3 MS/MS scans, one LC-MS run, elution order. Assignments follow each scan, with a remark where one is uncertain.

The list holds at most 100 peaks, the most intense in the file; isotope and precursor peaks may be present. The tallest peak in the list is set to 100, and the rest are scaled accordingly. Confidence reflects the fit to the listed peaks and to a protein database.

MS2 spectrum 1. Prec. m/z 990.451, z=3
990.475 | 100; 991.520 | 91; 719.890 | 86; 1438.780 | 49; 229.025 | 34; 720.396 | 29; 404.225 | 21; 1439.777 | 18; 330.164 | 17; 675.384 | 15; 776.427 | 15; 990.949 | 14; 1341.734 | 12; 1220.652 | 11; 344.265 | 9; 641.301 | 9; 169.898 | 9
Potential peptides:
- VTEVQPGDQYSM(+15.99)EVQDENQTSAITQR - 60%
- something else - 40%
Annotation: b3 at 330.164, y3 at 404.225, y6 at 675.384, y7 at 776.427

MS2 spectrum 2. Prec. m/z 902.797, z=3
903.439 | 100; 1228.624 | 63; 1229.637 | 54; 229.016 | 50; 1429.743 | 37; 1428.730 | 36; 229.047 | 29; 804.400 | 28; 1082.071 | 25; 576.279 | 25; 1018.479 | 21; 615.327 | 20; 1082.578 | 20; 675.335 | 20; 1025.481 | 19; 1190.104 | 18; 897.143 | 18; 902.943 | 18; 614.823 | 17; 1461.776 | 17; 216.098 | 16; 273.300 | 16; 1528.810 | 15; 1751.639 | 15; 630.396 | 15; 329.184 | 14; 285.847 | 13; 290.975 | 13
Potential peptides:
- QSLSQAGEQIHVSLPLSQQVANESR - 90%
Annotation: b2 at 216.098, b3 at 329.184, y5 at 576.279, y11++ at 614.823, y11++ isotope at 615.327, y6 at 675.335, p-NH3+++ at 897.143, y9 at 1018.479, b10-NH3 at 1025.481, y20++ at 1082.071, y20++ isotope at 1082.578, y11 at 1228.624, y11 isotope at 1229.637, y13 at 1428.730, y13 isotope at 1429.743

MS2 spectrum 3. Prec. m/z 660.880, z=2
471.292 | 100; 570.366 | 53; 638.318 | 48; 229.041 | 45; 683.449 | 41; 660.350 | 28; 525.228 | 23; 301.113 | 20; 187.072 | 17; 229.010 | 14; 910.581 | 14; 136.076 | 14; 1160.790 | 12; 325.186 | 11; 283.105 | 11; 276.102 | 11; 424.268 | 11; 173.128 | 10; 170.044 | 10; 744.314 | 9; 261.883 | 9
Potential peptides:
- (-17.03)-QIGENLIVPGGIK - 90%
Annotation: internal GE at 187.072, y5 at 471.292, b5 at 525.228, y6 at 570.366, b6 at 638.318, y7 at 683.449, y9 at 910.581

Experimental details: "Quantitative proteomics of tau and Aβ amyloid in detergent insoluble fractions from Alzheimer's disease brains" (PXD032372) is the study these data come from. The sample comes from Homo sapiens. The sample: material: frontal cortex; clinical group: Alzheimer's disease. For digestion, trypsin was used. Which instrument and fragmentation? Orbitrap Eclipse and HCD.